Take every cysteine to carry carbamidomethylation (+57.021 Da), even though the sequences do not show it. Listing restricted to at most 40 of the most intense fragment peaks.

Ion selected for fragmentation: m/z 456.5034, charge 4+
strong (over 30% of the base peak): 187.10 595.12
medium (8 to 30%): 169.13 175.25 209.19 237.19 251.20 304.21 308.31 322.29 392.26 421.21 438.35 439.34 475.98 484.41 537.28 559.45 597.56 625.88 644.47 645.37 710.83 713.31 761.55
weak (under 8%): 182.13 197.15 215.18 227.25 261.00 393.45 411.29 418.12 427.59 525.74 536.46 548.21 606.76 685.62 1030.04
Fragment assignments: y1 = 175.25 | a2 = 187.10 | b2-H2O = 197.15 | b2 = 215.18 | y12+++ = 475.98 | y14+++ = 537.28 | y9++ = 559.45 | y10++ = 595.12 | y11++ or b12++ = 644.47 | y12++ = 713.31 | y6 = 761.55
Putative peptide: DVALHVAAERPQFLTR
Confidence: secure
Modified residues: none
Elemental formula: C81H131N25O23
Calculated monoisotopic mass: 1821.9850 Da
Backbone bonds with an ion: 6 of 15
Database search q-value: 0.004
Taxon: Deinococcus radiodurans
Measured neutral mass: 1821.984 Da
Stretches of unproven order: D1-V2, A3-L4, H5-V6, A8-R10, P11-T15

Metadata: The sample under study is from Deinococcus radiodurans R1 = ATCC 13939 = DSM 20539. The digest was prepared with trypsin. Fragmentation mode: HCD. Fragments were measured at unit resolution, so match them within 0.5 m/z.